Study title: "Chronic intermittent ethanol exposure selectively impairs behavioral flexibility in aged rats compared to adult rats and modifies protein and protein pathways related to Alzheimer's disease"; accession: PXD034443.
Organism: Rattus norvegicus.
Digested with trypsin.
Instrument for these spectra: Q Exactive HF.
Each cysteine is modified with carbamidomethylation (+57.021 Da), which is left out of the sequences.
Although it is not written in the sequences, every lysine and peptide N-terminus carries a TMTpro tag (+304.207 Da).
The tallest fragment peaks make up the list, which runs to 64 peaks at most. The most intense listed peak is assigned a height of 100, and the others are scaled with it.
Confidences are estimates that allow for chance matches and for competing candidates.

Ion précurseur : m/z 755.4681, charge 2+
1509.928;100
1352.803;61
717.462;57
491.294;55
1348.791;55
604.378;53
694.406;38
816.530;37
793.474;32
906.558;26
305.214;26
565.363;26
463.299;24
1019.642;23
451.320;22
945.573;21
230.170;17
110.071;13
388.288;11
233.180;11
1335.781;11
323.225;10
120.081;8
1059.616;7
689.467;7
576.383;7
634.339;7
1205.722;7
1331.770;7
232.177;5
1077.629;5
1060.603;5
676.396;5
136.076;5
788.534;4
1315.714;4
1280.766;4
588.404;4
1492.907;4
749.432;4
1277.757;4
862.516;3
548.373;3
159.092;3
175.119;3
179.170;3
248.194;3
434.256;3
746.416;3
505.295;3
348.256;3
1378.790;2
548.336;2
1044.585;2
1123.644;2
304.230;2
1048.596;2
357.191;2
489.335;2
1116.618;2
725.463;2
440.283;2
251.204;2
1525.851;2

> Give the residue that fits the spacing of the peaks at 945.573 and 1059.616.
The interval measures 114.043 and matches asparagine (N), residue mass 114.043.

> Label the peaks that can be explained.
- 1509.928: precursor
- 717.462: b3
- 491.294: b1
- 604.378: b2
- 694.406: y3
- 816.530: b4
- 793.474: y4
- 906.558: y5
- 305.214: intact tag
- 565.363: y2
- 463.299: a1
- 1019.642: y6
- 451.320: y1
- 945.573: b5
- 1059.616: b6
- 689.467: a3
- 576.383: a2
- 676.396: y3-18
- 788.534: a4
- 159.092: imm. W
- 548.336: y2-17

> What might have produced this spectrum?
WLLVENK
ID confidence: 0.99

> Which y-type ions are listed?
y1, y2, y3, y4, y5 and y6.

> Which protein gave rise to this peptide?
von Willebrand factor A domain-containing protein 8 (Vwa8, A0A0G2K3W1), residues 1279 to 1285 (not unique: other genes encoding it, 1).

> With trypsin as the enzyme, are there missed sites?
No missed cleavages.